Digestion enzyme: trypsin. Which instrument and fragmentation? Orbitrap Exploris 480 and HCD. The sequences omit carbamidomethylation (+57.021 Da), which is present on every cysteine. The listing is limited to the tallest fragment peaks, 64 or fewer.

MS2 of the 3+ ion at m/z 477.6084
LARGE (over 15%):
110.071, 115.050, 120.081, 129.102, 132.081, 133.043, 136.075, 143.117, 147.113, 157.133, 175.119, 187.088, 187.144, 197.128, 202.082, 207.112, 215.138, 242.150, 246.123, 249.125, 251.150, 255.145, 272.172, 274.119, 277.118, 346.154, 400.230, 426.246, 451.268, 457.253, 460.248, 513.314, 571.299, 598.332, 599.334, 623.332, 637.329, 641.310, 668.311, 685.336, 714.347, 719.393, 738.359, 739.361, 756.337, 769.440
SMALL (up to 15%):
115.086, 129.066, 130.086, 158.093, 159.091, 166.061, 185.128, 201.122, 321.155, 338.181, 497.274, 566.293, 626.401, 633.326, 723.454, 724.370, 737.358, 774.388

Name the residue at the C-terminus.
Arginine, i.e. R.

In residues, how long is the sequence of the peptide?
A total of 12 residues.

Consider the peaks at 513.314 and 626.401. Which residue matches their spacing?
gap=113.087; residue=leucine or isoleucine (L/I); residue mass=113.084

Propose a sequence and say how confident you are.
HKELEAPLIPQR, 98%

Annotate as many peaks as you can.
{"imm H": 110.071, "y(1)-NH3": 158.093, "y(1)": 175.119, "y(3)": 400.230, "y(4)": 513.314, "y(5)": 626.401, "b(5)": 637.329, "y(6)": 723.454}